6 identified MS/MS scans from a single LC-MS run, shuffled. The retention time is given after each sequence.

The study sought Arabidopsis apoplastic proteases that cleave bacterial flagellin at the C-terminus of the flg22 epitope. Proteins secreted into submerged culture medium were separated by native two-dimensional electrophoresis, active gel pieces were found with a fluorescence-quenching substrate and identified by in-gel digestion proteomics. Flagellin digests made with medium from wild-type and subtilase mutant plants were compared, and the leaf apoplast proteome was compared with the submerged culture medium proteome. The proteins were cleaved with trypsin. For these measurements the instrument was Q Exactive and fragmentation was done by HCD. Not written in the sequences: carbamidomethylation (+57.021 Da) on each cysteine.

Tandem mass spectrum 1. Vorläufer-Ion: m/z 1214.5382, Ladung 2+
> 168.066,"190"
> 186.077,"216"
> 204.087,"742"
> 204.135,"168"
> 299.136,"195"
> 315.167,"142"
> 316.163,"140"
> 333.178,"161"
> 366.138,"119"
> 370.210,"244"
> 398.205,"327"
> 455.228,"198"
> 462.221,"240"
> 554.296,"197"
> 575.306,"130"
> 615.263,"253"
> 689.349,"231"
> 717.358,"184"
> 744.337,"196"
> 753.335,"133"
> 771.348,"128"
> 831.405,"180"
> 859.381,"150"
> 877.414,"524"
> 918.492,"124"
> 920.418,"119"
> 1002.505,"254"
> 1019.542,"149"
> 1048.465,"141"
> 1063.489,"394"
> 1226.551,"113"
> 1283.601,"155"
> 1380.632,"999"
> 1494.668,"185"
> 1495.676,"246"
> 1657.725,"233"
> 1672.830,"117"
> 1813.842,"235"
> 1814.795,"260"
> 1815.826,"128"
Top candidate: GCPSGGVGVYNPGYWGMNIEEGK - 99%
Peak identities:
- y2, 204.135
- internal PSGG, 299.136
- y3-H2O, 315.167
- y3, 333.178
- internal PSGGV, 398.205
- internal PSGGVG, 455.228
- y4, 462.221
- y5, 575.306
- b7, 615.263
- y6, 689.349
- b9-H2O, 753.335
- b9, 771.348
- y8, 877.414
- b11, 1048.465
- y9, 1063.489
- y10, 1226.551
- y12, 1380.632
- y13, 1494.668
- y13 iso1, 1495.676
- y14, 1657.725
- y16, 1813.842
tR = 61.7 min

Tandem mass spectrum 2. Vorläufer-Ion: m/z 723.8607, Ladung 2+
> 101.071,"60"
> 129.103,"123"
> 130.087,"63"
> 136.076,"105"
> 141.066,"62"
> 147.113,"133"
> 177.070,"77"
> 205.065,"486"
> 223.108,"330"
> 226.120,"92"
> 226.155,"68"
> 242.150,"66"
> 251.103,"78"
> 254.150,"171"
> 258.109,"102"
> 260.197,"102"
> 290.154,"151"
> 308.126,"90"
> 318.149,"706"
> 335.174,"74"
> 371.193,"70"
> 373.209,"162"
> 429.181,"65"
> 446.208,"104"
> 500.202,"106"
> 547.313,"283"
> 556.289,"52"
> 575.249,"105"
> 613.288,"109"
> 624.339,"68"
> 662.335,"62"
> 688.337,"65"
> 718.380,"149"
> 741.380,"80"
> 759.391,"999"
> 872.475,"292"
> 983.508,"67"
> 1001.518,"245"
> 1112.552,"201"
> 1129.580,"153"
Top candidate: M[Oxidation]GLQELPDGTEIK - 99%
Peak identities:
- Q immonium, 101.071
- y1-H2O, 129.103
- y1-NH3, 130.087
- b2-CH4SO, 141.066
- y1, 147.113
- a2, 177.070
- b2, 205.065
- internal LQ, 242.150
- b3-CH4SO, 254.150
- internal QE, 258.109
- y2, 260.197
- a3, 290.154
- b3, 318.149
- y7-H2O^2, 371.193
- b4-NH3, 429.181
- b4, 446.208
- internal PDGTE, 500.202
- y5, 547.313
- y10-H2O^2, 556.289
- b5, 575.249
- internal PDGTEI, 613.288
- b6-CH4SO, 624.339
- y6, 662.335
- b6, 688.337
- y7-H2O, 741.380
- y7, 759.391
- y8, 872.475
- y9-H2O, 983.508
- y9, 1001.518
- y10-NH3, 1112.552
- y10, 1129.580
tR = 38.4 min

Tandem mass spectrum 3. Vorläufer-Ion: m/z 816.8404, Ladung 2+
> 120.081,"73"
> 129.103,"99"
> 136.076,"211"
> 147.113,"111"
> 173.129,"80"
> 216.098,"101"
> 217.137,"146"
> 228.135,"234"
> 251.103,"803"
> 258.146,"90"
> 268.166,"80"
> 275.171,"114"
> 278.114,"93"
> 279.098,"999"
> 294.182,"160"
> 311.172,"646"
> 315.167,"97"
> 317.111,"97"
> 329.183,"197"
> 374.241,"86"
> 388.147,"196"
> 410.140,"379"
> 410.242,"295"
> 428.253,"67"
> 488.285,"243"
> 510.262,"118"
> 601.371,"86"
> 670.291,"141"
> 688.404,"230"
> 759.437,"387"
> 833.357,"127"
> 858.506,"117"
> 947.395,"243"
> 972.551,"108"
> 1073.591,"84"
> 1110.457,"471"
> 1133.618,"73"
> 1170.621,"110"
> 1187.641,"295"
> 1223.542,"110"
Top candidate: DYMIYNYCTDFK - 98%
Peak identities:
- F immonium, 120.081
- y1-H2O, 129.103
- Y immonium, 136.076
- y1, 147.113
- a2, 251.103
- internal YN, 278.114
- b2, 279.098
- y2, 294.182
- b3, 410.140
- y4, 510.262
- y5, 670.291
- y6, 833.357
- y7, 947.395
- y8, 1110.457
- y9, 1223.542
tR = 58.3 min

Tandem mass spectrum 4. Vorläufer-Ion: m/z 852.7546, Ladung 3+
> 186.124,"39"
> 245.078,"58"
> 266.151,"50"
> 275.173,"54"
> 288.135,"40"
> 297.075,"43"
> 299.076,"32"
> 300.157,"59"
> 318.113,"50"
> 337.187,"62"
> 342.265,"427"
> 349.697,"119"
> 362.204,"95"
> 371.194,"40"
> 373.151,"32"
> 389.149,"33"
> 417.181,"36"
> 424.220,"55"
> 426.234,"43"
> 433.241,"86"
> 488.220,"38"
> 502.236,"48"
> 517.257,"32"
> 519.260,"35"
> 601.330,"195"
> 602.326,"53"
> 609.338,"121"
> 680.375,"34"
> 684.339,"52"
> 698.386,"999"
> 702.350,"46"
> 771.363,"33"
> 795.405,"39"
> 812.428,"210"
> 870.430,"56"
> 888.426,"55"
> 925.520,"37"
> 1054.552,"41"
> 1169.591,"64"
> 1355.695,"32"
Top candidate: LADAMVTWIEAWDELNPPAASGKA - 99%
Peak identities:
- internal GK, 186.124
- internal DE, 245.078
- internal PPA, 266.151
- y3, 275.173
- internal TW, 288.135
- b3, 300.157
- internal DAM, 318.113
- internal PPAA, 337.187
- y8^2, 349.697
- y4, 362.204
- b4, 371.194
- internal AWD, 373.151
- internal ADAM, 389.149
- internal DAMV, 417.181
- internal PPAAS, 424.220
- y5, 433.241
- b5, 502.236
- y7, 601.330
- y8-H2O, 680.375
- b7-H2O, 684.339
- y8, 698.386
- b7, 702.350
- y9-NH3, 795.405
- y9, 812.428
- b8-H2O, 870.430
- b8, 888.426
- y10, 925.520
- y11, 1054.552
- y12, 1169.591
tR = 91.4 min

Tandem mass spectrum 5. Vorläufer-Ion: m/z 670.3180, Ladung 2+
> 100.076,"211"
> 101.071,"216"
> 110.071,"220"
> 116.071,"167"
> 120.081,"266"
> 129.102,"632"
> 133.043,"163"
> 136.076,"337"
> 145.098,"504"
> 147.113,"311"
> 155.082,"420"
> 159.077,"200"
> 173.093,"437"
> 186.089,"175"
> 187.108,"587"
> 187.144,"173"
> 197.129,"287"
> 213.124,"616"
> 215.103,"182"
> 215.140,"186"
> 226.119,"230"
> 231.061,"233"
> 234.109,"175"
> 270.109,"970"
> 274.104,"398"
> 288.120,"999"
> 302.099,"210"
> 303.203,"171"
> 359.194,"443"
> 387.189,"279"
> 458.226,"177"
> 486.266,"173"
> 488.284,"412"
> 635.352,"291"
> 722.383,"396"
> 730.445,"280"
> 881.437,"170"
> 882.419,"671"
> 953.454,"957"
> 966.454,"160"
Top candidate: ATDVACSFGGAGVK - 99%
Peak identities:
- F immonium, 120.081
- y1-H2O, 129.102
- C(cam) immonium, 133.043
- a2, 145.098
- y1, 147.113
- b2-H2O, 155.082
- b2, 173.093
- internal GGA, 186.089
- internal DV-CO, 187.108
- internal DV, 215.103
- b3-H2O, 270.109
- b3, 288.120
- y3, 303.203
- a4, 359.194
- b4, 387.189
- b5, 458.226
- y6, 488.284
- y7, 635.352
- y8, 722.383
- y9, 882.419
- y10, 953.454
tR = 29.4 min

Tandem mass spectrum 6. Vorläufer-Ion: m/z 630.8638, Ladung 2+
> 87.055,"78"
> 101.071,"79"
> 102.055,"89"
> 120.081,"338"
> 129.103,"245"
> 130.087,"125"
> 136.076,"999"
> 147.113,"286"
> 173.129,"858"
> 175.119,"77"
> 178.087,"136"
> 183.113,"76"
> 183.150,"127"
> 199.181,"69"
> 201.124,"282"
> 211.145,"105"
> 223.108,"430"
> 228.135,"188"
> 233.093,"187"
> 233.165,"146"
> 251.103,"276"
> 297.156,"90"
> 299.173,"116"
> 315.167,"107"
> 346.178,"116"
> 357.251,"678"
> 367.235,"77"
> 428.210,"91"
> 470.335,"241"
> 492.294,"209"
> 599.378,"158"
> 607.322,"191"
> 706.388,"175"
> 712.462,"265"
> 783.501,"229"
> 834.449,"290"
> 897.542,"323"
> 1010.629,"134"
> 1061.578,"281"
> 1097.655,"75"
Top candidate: YSLNALELPIK - 99%
Peak identities:
- N immonium, 87.055
- E immonium, 102.055
- y1-H2O, 129.103
- y1-NH3, 130.087
- Y immonium, 136.076
- y1, 147.113
- internal LP-CO, 183.150
- internal LP, 211.145
- a2, 223.108
- internal LN, 228.135
- b2-H2O, 233.093
- b2, 251.103
- internal LNA, 299.173
- b3-H2O, 346.178
- y3, 357.251
- y4, 470.335
- y5, 599.378
- y6, 712.462
- y7, 783.501
- y8, 897.542
- y9, 1010.629
- y10, 1097.655
Probable co-eluting peptide: SIGGIQVDGLFR (2+, m/z 631.35): y1 175.119, b2 201.124, b4 315.167, y4 492.294, y5 607.322, y6 706.388, y7 834.449, y10 1061.578
tR = 60.6 min